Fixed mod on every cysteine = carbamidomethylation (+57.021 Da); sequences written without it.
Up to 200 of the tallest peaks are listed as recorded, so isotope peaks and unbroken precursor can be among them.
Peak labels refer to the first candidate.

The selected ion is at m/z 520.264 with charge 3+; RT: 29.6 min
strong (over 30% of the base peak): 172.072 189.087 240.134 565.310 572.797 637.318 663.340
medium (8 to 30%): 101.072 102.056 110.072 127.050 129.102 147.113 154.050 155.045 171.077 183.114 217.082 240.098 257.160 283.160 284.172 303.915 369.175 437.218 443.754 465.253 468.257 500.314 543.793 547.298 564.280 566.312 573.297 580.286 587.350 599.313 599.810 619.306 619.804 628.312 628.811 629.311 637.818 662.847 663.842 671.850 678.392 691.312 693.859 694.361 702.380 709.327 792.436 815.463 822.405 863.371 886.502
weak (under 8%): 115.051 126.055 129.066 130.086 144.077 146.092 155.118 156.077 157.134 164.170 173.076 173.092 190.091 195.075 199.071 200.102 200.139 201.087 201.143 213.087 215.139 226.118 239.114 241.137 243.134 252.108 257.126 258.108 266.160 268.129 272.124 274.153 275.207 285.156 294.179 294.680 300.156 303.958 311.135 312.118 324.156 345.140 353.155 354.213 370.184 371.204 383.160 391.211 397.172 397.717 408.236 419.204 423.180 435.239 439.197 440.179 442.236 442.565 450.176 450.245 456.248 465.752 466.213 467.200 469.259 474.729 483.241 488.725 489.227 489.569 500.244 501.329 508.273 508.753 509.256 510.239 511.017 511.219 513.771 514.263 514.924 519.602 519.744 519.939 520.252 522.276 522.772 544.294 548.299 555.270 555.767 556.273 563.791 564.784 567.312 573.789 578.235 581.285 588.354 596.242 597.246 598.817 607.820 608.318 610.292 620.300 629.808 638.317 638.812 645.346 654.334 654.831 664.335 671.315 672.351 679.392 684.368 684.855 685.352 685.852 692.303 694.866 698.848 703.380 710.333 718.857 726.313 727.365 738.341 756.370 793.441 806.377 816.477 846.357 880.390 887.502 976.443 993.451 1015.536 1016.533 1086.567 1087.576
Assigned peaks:
y1: 147.11
y2: 275.21
y4: 500.31
y5: 587.35
y5++: 294.18
y6: 702.38
y7: 815.46
y7++: 408.24
y8: 886.50
y8++: 443.75
y9: 1015.54
y9++: 508.27
y10: 1086.57
y10++: 543.79
y11++: 607.82
y12++: 671.85
b2: 217.08
b3: 345.14
y1-H2O: 129.10
y1-NH3: 130.09
y6-H2O: 684.37
y6-NH3: 685.35
y8-NH3++: 435.24
y11-H2O++: 598.82
y11-NH3++: 599.31
y12-H2O++: 662.85
y12-NH3++: 663.34
y13-H2O++: 727.37
b2-H2O: 199.07
b7-H2O: 726.31
a2: 189.09
p-H2O+++: 514.26
internal-AEA: 272.12
internal-ALD: 300.16
internal-PQK: 354.21
immonium Q: 101.07
immonium E: 102.06
a2 isotope: 190.09
y5++ isotope: 294.68
y10++ isotope: 544.29
y5 isotope: 588.35
y11-NH3++ isotope: 599.81
y11++ isotope: 608.32
y12-NH3++ isotope: 663.84
y12++ isotope: 672.35
y6 isotope: 703.38
y8 isotope: 887.50
y9 isotope: 1016.53
y10 isotope: 1087.58
Best candidate: SEQQAEALDSPQKK
Estimated confidence: 0.99
Mods: none | Elemental formula: C64H107N19O26 | From protein: Leucine-rich repeat flightless-interacting protein 1 (Lrrfip1, Q3UZ39) | Residues: 538-551 | Taxon: Mus musculus
Probable co-eluting peptide: GNIETNHNLPPSHK (3+), giving b2 172.07, y2 284.17, b3 285.16, y3 371.20, y4 468.26, y5 565.31, y6 678.39, y7 792.44, b8 880.39

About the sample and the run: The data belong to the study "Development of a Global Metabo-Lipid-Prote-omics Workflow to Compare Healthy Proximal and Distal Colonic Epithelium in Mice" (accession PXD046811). Derived from Mus musculus. MTBE/MeOH/NH4Cl extraction; protein pellet lysed in urea, reduced, alkylated, trypsin digested, C18 desalted; nanoLC Q Exactive HF-X, DDA, positive mode. Recorded for this sample: genotype: wild type; health: healthy. The digest was prepared with trypsin. Note that the data were acquired on Q Exactive HF-X with HCD fragmentation.